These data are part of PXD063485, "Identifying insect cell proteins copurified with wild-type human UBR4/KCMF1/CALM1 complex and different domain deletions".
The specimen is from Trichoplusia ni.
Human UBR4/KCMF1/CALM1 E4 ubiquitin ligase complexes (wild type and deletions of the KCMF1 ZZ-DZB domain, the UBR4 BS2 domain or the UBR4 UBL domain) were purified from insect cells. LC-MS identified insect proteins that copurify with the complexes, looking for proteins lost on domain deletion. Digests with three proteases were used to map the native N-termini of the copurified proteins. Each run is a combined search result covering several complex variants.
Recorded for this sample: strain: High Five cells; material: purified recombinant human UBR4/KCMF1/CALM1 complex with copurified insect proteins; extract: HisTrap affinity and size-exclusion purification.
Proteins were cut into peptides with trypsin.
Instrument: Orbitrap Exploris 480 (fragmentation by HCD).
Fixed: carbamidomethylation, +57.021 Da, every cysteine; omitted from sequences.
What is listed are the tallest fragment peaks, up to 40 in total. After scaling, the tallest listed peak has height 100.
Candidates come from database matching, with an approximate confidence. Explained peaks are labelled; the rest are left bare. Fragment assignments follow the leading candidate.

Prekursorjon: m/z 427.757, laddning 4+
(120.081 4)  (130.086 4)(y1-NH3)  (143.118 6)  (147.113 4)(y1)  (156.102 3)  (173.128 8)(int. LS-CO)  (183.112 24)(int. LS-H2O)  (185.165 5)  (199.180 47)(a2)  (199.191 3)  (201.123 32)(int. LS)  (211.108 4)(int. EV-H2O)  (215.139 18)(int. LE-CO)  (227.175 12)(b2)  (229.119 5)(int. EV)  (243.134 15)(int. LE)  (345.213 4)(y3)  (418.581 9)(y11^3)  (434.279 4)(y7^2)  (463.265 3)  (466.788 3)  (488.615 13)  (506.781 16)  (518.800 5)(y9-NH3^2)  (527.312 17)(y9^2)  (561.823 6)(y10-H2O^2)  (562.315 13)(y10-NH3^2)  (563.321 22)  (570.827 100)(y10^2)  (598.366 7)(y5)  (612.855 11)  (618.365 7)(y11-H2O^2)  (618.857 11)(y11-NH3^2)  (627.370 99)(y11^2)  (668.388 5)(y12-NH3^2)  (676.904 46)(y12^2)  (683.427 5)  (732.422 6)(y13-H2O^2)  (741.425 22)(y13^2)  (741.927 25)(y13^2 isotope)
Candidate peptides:
* LLEVLSGERLPRPTK | confident
Mods: none | Molecular formula: C76H134N22O22 | Calculated monoisotopic mass: 1707.0043 Da | Matched intensity: 85% | From protein: Spectrin beta chain (LOC113495669, A0A7E5VQ84) | Protein positions: 87-101